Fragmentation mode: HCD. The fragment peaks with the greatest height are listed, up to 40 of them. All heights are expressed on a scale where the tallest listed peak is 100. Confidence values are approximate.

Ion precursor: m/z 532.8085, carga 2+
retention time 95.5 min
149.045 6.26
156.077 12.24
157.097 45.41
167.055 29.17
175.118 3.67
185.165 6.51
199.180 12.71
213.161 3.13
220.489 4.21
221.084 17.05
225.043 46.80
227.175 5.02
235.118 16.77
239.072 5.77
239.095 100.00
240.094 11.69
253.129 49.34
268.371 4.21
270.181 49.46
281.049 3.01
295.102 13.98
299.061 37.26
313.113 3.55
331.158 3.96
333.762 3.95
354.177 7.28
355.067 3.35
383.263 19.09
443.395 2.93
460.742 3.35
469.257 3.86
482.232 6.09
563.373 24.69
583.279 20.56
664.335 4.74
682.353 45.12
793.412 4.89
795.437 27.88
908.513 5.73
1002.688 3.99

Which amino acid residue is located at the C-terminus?
Histidine, i.e. H.

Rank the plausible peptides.
(carb)-ILIVTQTPH (very high, 99%)

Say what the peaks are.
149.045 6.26 [?]
156.077 12.24 [y(1)]
157.097 45.41 [b(1)]
167.055 29.17 [?]
175.118 3.67 [?]
185.165 6.51 [internal IV-CO]
199.180 12.71 [internal LI-CO]
213.161 3.13 [internal IV]
220.489 4.21 [?]
221.084 17.05 [?]
225.043 46.80 [?]
227.175 5.02 [internal LI]
235.118 16.77 [y(2)-H2O]
239.072 5.77 [?]
239.095 100.00 [?]
240.094 11.69 [?]
253.129 49.34 [y(2)]
268.371 4.21 [?]
270.181 49.46 [b(2)]
281.049 3.01 [?]
295.102 13.98 [?]
299.061 37.26 [?]
313.113 3.55 [?]
331.158 3.96 [internal TQT]
333.762 3.95 [?]
354.177 7.28 [y(3)]
355.067 3.35 [?]
383.263 19.09 [b(3)]
443.395 2.93 [?]
460.742 3.35 [?]
469.257 3.86 [?]
482.232 6.09 [y(4)]
563.373 24.69 [?]
583.279 20.56 [y(5)]
664.335 4.74 [y(6)-H2O]
682.353 45.12 [y(6)]
793.412 4.89 [?]
795.437 27.88 [y(7)]
908.513 5.73 [y(8)]
1002.688 3.99 [?]

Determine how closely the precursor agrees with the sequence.
The deviation from the calculated m/z of 532.8086 is -0.1 ppm.